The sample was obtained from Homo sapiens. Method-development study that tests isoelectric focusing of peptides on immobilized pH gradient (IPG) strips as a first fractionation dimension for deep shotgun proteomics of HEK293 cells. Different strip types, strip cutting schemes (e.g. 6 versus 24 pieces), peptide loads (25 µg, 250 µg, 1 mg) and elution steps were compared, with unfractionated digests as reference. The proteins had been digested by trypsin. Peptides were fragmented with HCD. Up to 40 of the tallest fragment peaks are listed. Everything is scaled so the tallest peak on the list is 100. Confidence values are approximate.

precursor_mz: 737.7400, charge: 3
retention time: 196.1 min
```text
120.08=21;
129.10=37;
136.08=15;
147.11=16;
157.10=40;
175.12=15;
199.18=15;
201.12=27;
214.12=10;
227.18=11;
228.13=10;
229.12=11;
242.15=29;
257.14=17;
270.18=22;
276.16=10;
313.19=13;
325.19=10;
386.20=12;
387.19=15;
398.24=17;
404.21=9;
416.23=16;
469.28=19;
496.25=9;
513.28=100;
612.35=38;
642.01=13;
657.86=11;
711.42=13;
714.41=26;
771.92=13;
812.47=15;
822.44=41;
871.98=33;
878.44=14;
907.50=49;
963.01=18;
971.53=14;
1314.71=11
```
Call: (carb)-LLQAVTDLGWSRPTLIQEK
Certainty: high, 99%
Not ruled out: none found
Cleavages seen: 11 of 18 | Source protein: Probable ATP-dependent RNA helicase DDX56 (DDX56, Q9NY93) | Protein positions: 18-36 | Residues whose order the peaks leave open: G9-I16
Fragment assignments: a1+ 129.10, y1+ 147.11, b1+ 157.10, internal LI-CO 199.18, internal VT 201.12, internal LI 227.18, internal DL 229.12, internal LQ 242.15, b2+ 270.18, y2+ 276.16, internal LQA 313.19, y3-H2O+ 386.20, y3-NH3+ 387.19, b3+ 398.24, y3+ 404.21, b4+ 469.28, y11++ 657.86, y12++ 714.41, y13++ 771.92, y14++ 822.44, y15++ 871.98, y16++ 907.50, y17-NH3++ 963.01, y17++ 971.53, y11+ 1314.71